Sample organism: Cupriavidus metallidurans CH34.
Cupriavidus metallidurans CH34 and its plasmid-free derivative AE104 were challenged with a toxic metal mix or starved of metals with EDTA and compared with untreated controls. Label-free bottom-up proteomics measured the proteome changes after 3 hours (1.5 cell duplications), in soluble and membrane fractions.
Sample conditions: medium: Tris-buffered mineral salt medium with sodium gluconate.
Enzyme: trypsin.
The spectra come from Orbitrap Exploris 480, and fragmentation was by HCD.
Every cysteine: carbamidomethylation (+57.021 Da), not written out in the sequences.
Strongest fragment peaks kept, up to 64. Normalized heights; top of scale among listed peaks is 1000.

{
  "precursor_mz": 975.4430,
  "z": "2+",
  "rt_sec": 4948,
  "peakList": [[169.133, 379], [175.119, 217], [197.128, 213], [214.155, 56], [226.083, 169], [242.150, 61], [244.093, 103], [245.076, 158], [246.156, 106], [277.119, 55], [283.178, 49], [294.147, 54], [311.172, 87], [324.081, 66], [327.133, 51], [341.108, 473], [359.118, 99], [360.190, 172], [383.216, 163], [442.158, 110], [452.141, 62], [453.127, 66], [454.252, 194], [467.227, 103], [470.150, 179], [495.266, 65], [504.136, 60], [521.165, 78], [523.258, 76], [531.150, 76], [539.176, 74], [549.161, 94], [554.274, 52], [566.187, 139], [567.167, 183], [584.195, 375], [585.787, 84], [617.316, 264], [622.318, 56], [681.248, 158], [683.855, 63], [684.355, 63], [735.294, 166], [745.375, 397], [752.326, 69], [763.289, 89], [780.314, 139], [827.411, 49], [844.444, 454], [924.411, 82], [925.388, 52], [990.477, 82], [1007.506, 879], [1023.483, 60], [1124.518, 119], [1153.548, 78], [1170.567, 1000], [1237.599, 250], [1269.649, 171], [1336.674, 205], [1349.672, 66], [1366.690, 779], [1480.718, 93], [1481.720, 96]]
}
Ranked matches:
- (-17.03)-QNDENPVYYVQYAHAR | very strong, 99%
Calculated monoisotopic mass: 1948.8704 Da
Cleavages seen: 14 of 15
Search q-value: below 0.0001
Protein: Arginine--tRNA ligase (argS, Q1LS94)
Protein positions: 460-475
Interpreted peaks:
m/z 175.119: y1+
m/z 246.156: y2+
m/z 383.216: y3+
m/z 454.252: y4+
m/z 617.316: y5+
m/z 745.375: y6+
m/z 844.444: y7+
m/z 1007.506: y8+
m/z 1170.567: y9+
m/z 585.787: y9++
m/z 1269.649: y10+
m/z 1366.690: y11+
m/z 683.855: y11++
m/z 226.083: b2+
m/z 341.108: b3+
m/z 470.150: b4+
m/z 584.195: b5+
m/z 681.248: b6+
m/z 780.314: b7+
m/z 827.411: y7-NH3+
m/z 990.477: y8-NH3+
m/z 1153.548: y9-NH3+
m/z 1349.672: y11-NH3+
m/z 324.081: b3-NH3+
m/z 452.141: b4-H2O+
m/z 453.127: b4-NH3+
m/z 566.187: b5-H2O+
m/z 567.167: b5-NH3+
m/z 763.289: b7-NH3+
m/z 442.158: a4+
m/z 752.326: a7+
m/z 169.133: int PV-CO
m/z 197.128: int PV
m/z 244.093: int EN
m/z 245.076: int DE
m/z 311.172: int NPV
m/z 327.133: int YY
m/z 359.118: int NDE
m/z 360.190: int PVY
m/z 523.258: int PVYY
m/z 684.355: y11++ 13C